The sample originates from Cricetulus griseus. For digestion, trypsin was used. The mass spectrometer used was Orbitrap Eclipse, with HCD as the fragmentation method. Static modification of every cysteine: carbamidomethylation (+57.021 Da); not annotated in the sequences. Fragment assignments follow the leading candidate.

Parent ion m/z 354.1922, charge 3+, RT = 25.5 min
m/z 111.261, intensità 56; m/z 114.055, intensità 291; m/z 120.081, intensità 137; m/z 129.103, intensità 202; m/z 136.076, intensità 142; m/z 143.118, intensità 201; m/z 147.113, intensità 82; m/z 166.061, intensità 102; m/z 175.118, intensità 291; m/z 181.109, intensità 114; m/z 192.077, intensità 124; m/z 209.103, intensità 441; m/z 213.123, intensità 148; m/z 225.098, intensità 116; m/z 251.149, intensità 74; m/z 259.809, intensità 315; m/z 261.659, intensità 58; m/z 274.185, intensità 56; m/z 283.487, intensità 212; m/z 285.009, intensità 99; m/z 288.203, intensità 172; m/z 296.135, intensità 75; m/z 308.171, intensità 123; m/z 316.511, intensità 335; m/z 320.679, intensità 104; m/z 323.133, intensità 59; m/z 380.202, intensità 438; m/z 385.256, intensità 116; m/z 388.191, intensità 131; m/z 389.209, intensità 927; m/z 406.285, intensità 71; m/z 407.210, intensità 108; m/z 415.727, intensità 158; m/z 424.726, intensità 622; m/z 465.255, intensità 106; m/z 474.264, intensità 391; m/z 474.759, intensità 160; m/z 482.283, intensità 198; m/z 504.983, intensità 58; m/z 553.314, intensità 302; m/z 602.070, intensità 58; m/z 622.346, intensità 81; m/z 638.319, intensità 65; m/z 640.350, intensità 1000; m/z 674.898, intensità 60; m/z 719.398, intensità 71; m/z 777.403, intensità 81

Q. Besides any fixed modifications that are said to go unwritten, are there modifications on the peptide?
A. Yes. To be listed: acetylation on the N-terminus.

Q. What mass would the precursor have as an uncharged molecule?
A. 1059.555 Da, obtained as 3 × (m/z − 1.00728).

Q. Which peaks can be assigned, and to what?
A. 175.118 is y1, 288.203 is y2, 482.283 is y4, 553.314 is y5, 640.350 is y6, 320.679 is y6++, 777.403 is y7, 389.209 is y7++, 259.809 is y7+++, 424.726 is y8++, 283.487 is y8+++, 474.264 is y9++, 316.511 is y9+++, 114.055 is b1, 213.123 is b2, 465.255 is y4-NH3, 622.346 is y6-H2O, 380.202 is y7-H2O++, 415.727 is y8-H2O++, 181.109 is internal-AH-CO, 209.103 is internal-AH, 225.098 is internal-HS, 251.149 is internal-HL, 296.135 is internal-AHS, 308.171 is internal-VAH

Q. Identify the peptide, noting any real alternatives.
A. {"[+42.0106]-AVAHSAGHLR": "99%"}